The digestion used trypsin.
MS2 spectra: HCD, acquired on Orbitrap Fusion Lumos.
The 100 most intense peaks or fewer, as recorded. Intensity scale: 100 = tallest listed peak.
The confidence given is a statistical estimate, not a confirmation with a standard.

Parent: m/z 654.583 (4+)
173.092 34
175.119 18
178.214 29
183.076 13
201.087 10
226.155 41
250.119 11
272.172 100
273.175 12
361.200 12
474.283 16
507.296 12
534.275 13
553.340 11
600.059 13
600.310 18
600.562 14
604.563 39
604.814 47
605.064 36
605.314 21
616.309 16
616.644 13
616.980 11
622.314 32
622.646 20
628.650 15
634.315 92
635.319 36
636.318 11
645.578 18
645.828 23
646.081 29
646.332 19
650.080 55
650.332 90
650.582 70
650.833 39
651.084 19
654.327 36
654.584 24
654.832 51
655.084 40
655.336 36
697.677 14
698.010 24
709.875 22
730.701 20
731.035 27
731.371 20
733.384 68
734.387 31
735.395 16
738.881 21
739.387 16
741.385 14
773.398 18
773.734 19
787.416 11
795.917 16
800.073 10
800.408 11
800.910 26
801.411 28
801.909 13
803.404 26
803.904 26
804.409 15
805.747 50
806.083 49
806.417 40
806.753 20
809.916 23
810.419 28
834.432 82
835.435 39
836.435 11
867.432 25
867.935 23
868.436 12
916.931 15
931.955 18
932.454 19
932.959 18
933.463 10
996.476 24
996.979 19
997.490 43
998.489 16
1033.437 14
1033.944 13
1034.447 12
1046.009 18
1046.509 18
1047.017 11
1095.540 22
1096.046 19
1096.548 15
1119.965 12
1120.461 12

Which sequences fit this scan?
1. EAPKVVEEQESRVHYTVC[Carbamidomethyl]IWR, 0.99

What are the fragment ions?
173.092 -> a2+; 175.119 -> y1+; 183.076 -> b2-H2O+; 201.087 -> b2+; 226.155 -> int. PK; 361.200 -> y2+; 474.283 -> y3+; 507.296 -> b5-H2O+; 553.340 -> int. PKVVE; 604.563 -> y19++++; 604.814 -> y19++++ M+1; 605.064 -> y19++++ M+2; 605.314 -> y19++++ M+3; 616.309 -> y4-H2O+; 634.315 -> y4+; 635.319 -> y4+ M+1; 636.318 -> y4+ M+2; 650.080 -> precursor-H2O++++; 650.332 -> precursor-NH3++++; 650.582 -> precursor-NH3++++ M+1; 650.833 -> precursor-NH3++++ M+2; 651.084 -> precursor-NH3++++ M+3; 654.584 -> precursor++++; 654.832 -> precursor++++ M+1; 655.084 -> precursor++++ M+2; 655.336 -> precursor++++ M+3; 697.677 -> y16+++; 698.010 -> y16+++ M+1; 730.701 -> y17+++; 731.035 -> y17+++ M+1; 731.371 -> y17+++ M+2; 733.384 -> y5+; 734.387 -> y5+ M+1; 735.395 -> y5+ M+2; 738.881 -> y11++; 739.387 -> y11++ M+1; 741.385 -> b13++; 773.398 -> y18+++; 773.734 -> y18+++ M+1; 800.910 -> b14-H2O++; 801.411 -> b14-H2O++ M+1; 801.909 -> b14-H2O++ M+2; 803.404 -> y12++; 803.904 -> y12++ M+1; 804.409 -> y12++ M+2; 805.747 -> y19+++; 806.083 -> y19+++ M+1; 806.417 -> y19+++ M+2; 806.753 -> y19+++ M+3; 809.916 -> b14++; 810.419 -> b14++ M+1; 834.432 -> y6+; 835.435 -> y6+ M+1; 836.435 -> y6+ M+2; 867.432 -> y13++; 867.935 -> y13++ M+1; 868.436 -> y13++ M+2; 931.955 -> y14++; 932.454 -> y14++ M+1; 932.959 -> y14++ M+2; 933.463 -> y14++ M+3; 996.476 -> y15++; 996.979 -> y15++ M+1; 997.490 -> y7+; 998.489 -> y7+ M+1; 1046.009 -> y16++; 1046.509 -> y16++ M+1; 1047.017 -> y16++ M+2; 1095.540 -> y17++; 1096.046 -> y17++ M+1; 1096.548 -> y17++ M+2